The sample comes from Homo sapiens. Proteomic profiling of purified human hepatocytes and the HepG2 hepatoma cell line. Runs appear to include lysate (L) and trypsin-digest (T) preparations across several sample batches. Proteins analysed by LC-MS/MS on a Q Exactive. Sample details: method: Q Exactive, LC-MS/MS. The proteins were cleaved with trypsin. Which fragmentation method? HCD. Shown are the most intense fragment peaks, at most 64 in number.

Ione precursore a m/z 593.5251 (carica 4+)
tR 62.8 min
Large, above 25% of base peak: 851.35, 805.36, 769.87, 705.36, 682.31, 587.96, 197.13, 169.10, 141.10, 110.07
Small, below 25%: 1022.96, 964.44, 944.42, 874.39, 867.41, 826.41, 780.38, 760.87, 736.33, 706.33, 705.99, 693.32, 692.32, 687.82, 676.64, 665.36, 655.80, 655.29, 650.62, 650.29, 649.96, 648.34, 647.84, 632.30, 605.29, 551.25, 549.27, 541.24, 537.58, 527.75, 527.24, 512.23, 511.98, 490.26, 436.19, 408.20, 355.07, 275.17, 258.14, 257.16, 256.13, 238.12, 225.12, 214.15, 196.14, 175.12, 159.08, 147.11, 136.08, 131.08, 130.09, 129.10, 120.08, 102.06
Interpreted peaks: y1 +R = 175.12; y4 +SLD = 490.26; y5 +N(+0.98) = 605.29; y6 +M = 736.33; y7 +D = 851.35; y8 +L = 964.44; y9++ +H = 551.25; y13++ = 692.32; y15++ +PE = 805.36; y19+++ = 649.96; y20++ +P = 1022.96; y20+++ = 682.31; y21+++ +A = 705.99; b2 +AS = 159.08; b3 +P = 256.13; b17++ = 760.87; y12-NH3++ = 655.29; b3-H2O = 238.12; a2 = 131.08; int. PGSGH = 436.19; immonium E = 102.06; immonium H = 110.07; y19+++ iso1 = 650.29; y19+++ iso2 = 650.62; y21+++ iso1 = 706.33
Call: ASPAPGSGHPEGPGAHLDMN(+0.98)SLDR
Probability correct: 99%
Modifications: deamidation on N20
Elemental formula: C98H151N31O36S
Precursor mass error: +2.3 ppm
Matched intensity: 43%
Bond coverage: 13 of 23
Measured neutral mass: 2370.071 Da
Order not fixed by the main ion series: A1-S2, G6-H9, P10-E11, G12-A15, S21-D23